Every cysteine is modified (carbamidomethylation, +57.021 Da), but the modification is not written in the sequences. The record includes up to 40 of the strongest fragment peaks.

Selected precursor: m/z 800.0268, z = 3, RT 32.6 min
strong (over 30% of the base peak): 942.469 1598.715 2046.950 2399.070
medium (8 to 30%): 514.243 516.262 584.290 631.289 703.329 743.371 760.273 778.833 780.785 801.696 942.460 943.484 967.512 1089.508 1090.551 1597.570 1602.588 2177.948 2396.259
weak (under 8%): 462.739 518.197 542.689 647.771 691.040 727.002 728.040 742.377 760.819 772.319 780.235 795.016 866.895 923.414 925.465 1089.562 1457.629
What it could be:
1. GYMTTIHSYTGDQ(+0.98)PTLDTMHK, probability 70%
Measured neutral mass: 2397.059 Da
Peak labels: 462.739 (y8-H2O 2+), 516.262 (y4), 631.289 (y5), 942.469 (y8), 1089.508 (y19 2+), 2046.950 (y18), 2177.948 (y19)

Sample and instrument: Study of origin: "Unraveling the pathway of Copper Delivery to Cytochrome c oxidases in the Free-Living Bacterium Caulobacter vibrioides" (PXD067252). Sample origin: Caulobacter vibrioides NA1000. Sample details: strain: NA1000; material: whole cells. Cleaved with trypsin. The spectra were recorded on timsTOF Pro.